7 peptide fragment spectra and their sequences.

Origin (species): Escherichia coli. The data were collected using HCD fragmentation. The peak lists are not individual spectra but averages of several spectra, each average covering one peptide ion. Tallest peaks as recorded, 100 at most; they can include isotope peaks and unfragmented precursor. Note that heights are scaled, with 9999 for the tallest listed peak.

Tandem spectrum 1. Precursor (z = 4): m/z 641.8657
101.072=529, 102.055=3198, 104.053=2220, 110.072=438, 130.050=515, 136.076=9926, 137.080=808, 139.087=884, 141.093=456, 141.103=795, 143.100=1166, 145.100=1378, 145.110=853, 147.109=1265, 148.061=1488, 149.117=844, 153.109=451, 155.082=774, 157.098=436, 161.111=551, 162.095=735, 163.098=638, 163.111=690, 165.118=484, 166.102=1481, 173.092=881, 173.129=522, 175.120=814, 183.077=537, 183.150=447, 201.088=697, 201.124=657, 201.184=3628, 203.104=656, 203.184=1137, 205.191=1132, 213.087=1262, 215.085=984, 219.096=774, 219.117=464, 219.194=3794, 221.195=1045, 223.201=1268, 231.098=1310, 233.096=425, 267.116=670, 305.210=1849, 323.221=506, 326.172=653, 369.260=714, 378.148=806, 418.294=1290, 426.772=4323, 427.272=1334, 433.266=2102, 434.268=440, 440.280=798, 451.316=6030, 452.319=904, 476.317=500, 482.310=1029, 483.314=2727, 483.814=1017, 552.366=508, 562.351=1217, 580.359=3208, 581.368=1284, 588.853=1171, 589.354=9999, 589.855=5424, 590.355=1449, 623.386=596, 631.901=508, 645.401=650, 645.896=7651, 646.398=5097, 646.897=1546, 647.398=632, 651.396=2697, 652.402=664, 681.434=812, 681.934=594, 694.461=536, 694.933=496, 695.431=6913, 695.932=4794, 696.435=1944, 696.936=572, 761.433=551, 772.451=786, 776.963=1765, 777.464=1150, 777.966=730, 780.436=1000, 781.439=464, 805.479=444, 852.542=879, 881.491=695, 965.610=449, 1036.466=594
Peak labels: 451.316 [y1]; 580.359 [y2]; 651.396 [y3]; 780.436 [y4]; 881.491 [y5]; 369.260 [b1++]; 852.542 [b2]; 426.772 [b2++]; 965.610 [b3]; 483.314 [b3++]; 589.354 [b5++]; 645.896 [b6++]; 695.431 [b7++]; 776.963 [b8++]; 562.351 [y2-H2O]; 173.092 [int EA-CO]; 183.077 [int EA-H2O]; 201.088 [int EA]; 203.104 [int TE-CO]; 213.087 [int PD]; 215.085 [int MT-H2O]; 231.098 [int TE]; 233.096 [int MT]; 326.172 [int DLP]; 102.055 [E immonium]; 104.053 [M immonium]; 136.076 [Y immonium]; 305.210 [tag ion]; 137.080 [Y immonium 13C]; 427.272 [b2++ 13C]; 452.319 [y1 13C]; 483.814 [b3++ 13C]; 581.368 [y2 13C]; 589.855 [b5++ 13C]; 590.355 [b5++ 13C2]; 646.398 [b6++ 13C]; 646.897 [b6++ 13C2]; 647.398 [b6++ 13C3]; 652.402 [y3 13C]; 695.932 [b7++ 13C]; 696.435 [b7++ 13C2]; 696.936 [b7++ 13C3]; 777.464 [b8++ 13C]; 777.966 [b8++ 13C2]; 781.439 [y4 13C]
Peptide call: (itraq8)-K(itraq8)DLPDLVYMTEAEK(itraq8) [confident]
Share of listed intensity explained: 68%

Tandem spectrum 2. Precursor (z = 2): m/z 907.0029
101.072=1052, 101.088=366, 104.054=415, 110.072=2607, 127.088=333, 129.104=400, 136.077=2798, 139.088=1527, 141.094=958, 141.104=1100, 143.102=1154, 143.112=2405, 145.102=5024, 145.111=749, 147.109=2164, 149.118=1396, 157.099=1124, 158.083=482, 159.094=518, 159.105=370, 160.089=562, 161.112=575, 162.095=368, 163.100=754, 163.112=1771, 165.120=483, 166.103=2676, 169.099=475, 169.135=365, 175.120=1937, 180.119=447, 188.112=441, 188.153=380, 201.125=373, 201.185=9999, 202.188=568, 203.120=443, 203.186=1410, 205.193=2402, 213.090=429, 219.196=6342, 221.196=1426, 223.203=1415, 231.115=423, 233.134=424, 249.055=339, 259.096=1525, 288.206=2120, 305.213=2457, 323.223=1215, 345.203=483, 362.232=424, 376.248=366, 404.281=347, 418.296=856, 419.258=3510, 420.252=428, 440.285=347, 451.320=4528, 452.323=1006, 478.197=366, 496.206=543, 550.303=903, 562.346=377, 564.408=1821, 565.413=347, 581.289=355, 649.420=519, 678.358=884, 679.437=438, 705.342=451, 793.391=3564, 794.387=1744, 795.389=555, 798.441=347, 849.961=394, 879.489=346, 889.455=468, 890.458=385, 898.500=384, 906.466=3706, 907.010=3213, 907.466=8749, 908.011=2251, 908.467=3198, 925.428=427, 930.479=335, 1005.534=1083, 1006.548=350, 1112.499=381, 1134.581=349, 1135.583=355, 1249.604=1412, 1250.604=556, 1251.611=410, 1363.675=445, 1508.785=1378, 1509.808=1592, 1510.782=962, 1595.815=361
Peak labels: 451.320 [y1]; 564.408 [y2]; 679.437 [y3]; 419.258 [b1]; 550.303 [b2]; 678.358 [b3]; 793.391 [b4]; 1005.534 [b6]; 1134.581 [b7]; 1249.604 [b8]; 889.455 [b5-NH3]; 898.500 [precursor-NH3++]; 907.010 [precursor++]; 101.072 [Q immonium]; 104.054 [M immonium]; 305.213 [tag ion]; 452.323 [y1 13C]; 565.413 [y2 13C]; 794.387 [b4 13C]; 795.389 [b4 13C2]; 890.458 [b5-NH3 13C]; 1006.548 [b6 13C]; 1135.583 [b7 13C]; 1250.604 [b8 13C]; 1251.611 [b8 13C2]
Peptide call: (itraq8)-NMQDLVEDLK(itraq8) [confident]
Share of listed intensity explained: 25%

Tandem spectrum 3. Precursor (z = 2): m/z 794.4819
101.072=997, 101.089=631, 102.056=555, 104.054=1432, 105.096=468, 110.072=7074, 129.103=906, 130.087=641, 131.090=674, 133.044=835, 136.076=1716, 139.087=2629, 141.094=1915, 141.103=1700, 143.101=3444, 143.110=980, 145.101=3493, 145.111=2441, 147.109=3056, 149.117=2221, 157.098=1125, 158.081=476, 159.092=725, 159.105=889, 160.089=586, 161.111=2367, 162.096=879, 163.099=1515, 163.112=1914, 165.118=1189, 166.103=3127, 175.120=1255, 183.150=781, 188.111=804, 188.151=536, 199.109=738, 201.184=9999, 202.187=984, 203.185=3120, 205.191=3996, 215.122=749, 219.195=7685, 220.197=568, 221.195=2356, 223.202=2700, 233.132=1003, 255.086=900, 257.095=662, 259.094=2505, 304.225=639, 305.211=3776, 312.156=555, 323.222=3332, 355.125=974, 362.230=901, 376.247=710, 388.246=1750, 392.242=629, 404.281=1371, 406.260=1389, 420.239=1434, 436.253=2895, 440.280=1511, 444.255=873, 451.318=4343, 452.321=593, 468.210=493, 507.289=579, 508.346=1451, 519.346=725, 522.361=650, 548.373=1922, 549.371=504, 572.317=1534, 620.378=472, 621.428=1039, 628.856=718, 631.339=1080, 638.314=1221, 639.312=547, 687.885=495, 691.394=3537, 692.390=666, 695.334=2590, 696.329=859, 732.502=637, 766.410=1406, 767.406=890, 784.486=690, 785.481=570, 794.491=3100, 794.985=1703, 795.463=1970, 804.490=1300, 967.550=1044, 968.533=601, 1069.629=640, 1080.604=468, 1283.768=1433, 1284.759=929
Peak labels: 451.318 [y1]; 508.346 [y2]; 621.428 [y3]; 784.486 [y4]; 1069.629 [y7]; 406.260 [b1]; 519.346 [b2]; 691.394 [b4]; 804.490 [b5]; 967.550 [b6]; 1080.604 [b7]; 548.373 [a3]; 794.491 [precursor++]; 136.076 [Y immonium]; 305.211 [tag ion]; 452.321 [y1 13C]; 549.371 [a3 13C]; 692.390 [b4 13C]; 785.481 [y4 13C]; 794.985 [precursor++ 13C]
Peptide call: (itraq8)-TLGDIYLGK(itraq8) [fairly confident]
Share of listed intensity explained: 19%

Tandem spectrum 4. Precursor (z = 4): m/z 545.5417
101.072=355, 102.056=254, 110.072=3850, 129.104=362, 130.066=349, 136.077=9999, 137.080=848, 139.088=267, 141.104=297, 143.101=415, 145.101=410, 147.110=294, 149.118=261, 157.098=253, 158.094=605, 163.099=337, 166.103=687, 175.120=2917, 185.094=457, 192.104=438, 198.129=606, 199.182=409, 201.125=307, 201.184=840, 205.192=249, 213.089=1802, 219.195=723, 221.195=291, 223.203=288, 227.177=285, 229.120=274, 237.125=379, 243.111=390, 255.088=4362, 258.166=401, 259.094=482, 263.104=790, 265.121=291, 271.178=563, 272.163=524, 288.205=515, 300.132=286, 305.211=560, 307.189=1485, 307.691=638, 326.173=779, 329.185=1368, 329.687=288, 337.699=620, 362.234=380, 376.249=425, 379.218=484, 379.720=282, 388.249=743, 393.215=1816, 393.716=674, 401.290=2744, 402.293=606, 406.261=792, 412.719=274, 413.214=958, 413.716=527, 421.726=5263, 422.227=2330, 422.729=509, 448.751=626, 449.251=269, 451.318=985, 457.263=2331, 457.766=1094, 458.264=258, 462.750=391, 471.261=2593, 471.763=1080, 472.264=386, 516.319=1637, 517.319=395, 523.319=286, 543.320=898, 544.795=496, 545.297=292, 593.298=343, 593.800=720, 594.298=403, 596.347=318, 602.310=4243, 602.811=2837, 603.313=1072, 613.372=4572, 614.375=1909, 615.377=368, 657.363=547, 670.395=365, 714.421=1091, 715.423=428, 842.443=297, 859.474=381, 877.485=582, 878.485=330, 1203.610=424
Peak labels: 175.120 [y1]; 288.205 [y2]; 401.290 [y3]; 516.319 [y4]; 613.372 [y5]; 307.189 [y5++]; 714.421 [y6]; 877.485 [y7]; 406.261 [b1]; 543.320 [b2]; 272.163 [b2++]; 657.363 [b3]; 329.185 [b3++]; 393.215 [b4++]; 842.443 [b5]; 421.726 [b5++]; 471.261 [b6++]; 1203.610 [b8]; 602.310 [b8++]; 158.094 [y1-NH3]; 271.178 [y2-NH3]; 596.347 [y5-NH3]; 859.474 [y7-H2O]; 412.719 [b5-H2O++]; 413.214 [b5-NH3++]; 462.750 [b6-NH3++]; 593.298 [b8-H2O++]; 593.800 [b8-NH3++]; 129.104 [int GV-CO]; 157.098 [int GV]; 185.094 [int PD-CO]; 199.182 [int IL-CO]; 201.125 [int DI-CO]; 213.089 [int PD]; 227.177 [int IL]; 229.120 [int DI]; 237.125 [int YT-CO]; 243.111 [int NQ]; 263.104 [int FD]; 265.121 [int YT]; 300.132 [int NQG]; 326.173 [int PDI]; 101.072 [Q immonium]; 110.072 [H immonium]; 136.077 [Y immonium]; 305.211 [tag ion]; 137.080 [Y immonium 13C]; 307.691 [y5++ 13C]; 329.687 [b3++ 13C]; 393.716 [b4++ 13C]; 402.293 [y3 13C]; 413.716 [b5-NH3++ 13C]; 422.227 [b5++ 13C]; 422.729 [b5++ 13C2]; 471.763 [b6++ 13C]; 472.264 [b6++ 13C2]; 517.319 [y4 13C]; 594.298 [b8-NH3++ 13C]; 602.811 [b8++ 13C]; 603.313 [b8++ 13C2]; 614.375 [y5 13C]; 615.377 [y5 13C2]; 715.423 [y6 13C]; 878.485 [y7 13C]
Peptide call: (itraq8)-THNQGVFDVYTPDILR [confident]
Share of listed intensity explained: 77%

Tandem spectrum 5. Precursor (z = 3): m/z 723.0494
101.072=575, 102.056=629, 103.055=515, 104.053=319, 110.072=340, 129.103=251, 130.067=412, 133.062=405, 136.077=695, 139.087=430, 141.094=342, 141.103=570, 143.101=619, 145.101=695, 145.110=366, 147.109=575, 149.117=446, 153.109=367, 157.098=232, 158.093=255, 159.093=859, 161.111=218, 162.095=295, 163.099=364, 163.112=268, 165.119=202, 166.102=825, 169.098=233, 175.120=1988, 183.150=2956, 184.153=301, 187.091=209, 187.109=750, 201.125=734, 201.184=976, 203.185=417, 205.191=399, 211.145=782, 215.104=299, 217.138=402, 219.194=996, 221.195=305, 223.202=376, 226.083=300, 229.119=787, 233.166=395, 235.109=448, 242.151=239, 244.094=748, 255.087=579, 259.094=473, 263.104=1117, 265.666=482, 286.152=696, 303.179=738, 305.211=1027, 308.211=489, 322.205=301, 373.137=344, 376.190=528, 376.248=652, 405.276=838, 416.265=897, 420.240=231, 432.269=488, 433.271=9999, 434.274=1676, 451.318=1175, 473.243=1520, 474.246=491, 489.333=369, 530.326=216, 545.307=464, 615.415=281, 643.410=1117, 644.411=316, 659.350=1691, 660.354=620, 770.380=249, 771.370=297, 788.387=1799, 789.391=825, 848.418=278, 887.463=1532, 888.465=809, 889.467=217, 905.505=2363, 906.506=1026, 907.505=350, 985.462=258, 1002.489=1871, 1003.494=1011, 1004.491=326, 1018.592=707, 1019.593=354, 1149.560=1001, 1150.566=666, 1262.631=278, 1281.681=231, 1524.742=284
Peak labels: 175.120 [y1]; 303.179 [y2]; 416.265 [y3]; 545.307 [y4]; 659.350 [y5]; 788.387 [y6]; 887.463 [y7]; 1002.489 [y8]; 1149.560 [y9]; 1524.742 [y12]; 433.271 [b1]; 530.326 [b2]; 643.410 [b3]; 905.505 [b5]; 1018.592 [b6]; 158.093 [y1-NH3]; 286.152 [y2-NH3]; 770.380 [y6-H2O]; 771.370 [y6-NH3]; 985.462 [y8-NH3]; 405.276 [a1]; 615.415 [a3]; 183.150 [int PI-CO]; 187.109 [int DV-CO]; 201.125 [int DL-CO]; 211.145 [int PI]; 215.104 [int DV]; 226.083 [int EN-H2O]; 229.119 [int DL]; 235.109 [int FD-CO]; 242.151 [int IQ]; 244.094 [int EN]; 263.104 [int FD]; 373.137 [int ENE]; 376.190 [int IFD]; 473.243 [int PIFD]; 101.072 [Q immonium]; 102.056 [E immonium]; 305.211 [tag ion]; 184.153 [int PI-CO 13C]; 434.274 [b1 13C]; 474.246 [int PIFD 13C]; 644.411 [b3 13C]; 660.354 [y5 13C]; 789.391 [y6 13C]; 888.465 [y7 13C]; 889.467 [y7 13C2]; 906.506 [b5 13C]; 907.505 [b5 13C2]; 1003.494 [y8 13C]; 1004.491 [y8 13C2]; 1019.593 [b6 13C]; 1150.566 [y9 13C]
Peptide call: (itraq8)-QPIFDLFDVENEIQR [confident]
Share of listed intensity explained: 71%

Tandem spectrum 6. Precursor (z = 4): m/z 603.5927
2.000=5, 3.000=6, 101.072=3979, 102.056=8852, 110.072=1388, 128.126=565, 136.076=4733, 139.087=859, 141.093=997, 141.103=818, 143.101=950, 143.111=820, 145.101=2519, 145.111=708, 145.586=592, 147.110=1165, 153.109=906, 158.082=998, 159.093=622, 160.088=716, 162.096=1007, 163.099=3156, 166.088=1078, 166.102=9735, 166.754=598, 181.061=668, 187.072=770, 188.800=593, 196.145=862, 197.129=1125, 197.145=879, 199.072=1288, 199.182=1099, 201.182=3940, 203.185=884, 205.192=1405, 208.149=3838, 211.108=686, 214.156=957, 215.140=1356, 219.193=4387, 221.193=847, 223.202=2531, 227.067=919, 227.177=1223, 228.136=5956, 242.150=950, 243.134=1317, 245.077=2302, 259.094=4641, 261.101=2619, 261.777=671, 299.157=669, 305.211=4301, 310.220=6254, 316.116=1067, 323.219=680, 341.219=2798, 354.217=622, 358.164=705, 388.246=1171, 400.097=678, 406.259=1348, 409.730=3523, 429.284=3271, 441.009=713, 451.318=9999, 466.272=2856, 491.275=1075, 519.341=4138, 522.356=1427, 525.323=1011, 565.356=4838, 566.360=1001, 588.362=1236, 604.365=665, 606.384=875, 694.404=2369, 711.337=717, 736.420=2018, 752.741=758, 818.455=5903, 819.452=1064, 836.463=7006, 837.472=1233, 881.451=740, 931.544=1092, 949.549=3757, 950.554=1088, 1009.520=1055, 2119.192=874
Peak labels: 451.318 [y1]; 565.356 [y2]; 694.404 [y3]; 1009.520 [y6]; 406.259 [b1]; 519.341 [b2]; 606.384 [b3]; 836.463 [b5]; 949.549 [b6]; 588.362 [b3-H2O]; 818.455 [b5-H2O]; 931.544 [b6-H2O]; 316.116 [int EDA]; 341.219 [int IVQ]; 358.164 [int IED]; 101.072 [Q immonium]; 102.056 [E immonium]; 305.211 [tag ion]; 566.360 [y2 13C]; 819.452 [b5-H2O 13C]; 837.472 [b5 13C]; 950.554 [b6 13C]
Peptide call: (itraq8)-TLSETIVQLIEDAENK(itraq8) [confident]
Share of listed intensity explained: 38%

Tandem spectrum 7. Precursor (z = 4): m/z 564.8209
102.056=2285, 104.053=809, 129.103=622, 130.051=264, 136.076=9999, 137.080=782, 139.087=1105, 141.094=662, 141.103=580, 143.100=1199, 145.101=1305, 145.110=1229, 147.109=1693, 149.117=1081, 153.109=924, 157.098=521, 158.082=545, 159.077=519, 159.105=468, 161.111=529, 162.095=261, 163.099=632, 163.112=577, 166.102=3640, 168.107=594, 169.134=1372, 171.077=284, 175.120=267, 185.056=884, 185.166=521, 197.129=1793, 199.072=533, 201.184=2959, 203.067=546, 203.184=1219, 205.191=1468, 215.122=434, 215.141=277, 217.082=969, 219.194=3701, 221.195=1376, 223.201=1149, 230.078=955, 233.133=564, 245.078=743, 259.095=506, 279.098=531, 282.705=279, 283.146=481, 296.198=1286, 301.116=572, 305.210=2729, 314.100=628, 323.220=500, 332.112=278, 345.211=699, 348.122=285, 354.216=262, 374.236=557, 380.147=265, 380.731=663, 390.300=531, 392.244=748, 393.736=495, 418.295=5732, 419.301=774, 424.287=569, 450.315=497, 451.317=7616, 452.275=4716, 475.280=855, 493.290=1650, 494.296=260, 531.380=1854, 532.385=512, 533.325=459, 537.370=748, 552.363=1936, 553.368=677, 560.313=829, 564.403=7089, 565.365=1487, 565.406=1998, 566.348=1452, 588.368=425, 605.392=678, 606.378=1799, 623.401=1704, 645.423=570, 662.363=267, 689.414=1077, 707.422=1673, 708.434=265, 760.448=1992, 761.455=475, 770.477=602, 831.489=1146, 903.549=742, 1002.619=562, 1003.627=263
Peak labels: 451.317 [y1]; 282.705 [y2++]; 392.244 [b1]; 493.290 [b2]; 606.378 [b3]; 707.422 [b4]; 903.549 [b6]; 1002.619 [b7]; 475.280 [b2-H2O]; 588.368 [b3-H2O]; 689.414 [b4-H2O]; 560.313 [precursor-H2O++++]; 102.056 [E immonium]; 104.053 [M immonium]; 305.210 [tag ion]; 494.296 [b2 13C]; 708.434 [b4 13C]; 1003.627 [b7 13C]
Peptide call: (itraq8)-STLTPVVISN(deam)MDEIK(itraq8) [confident]
Share of listed intensity explained: 20%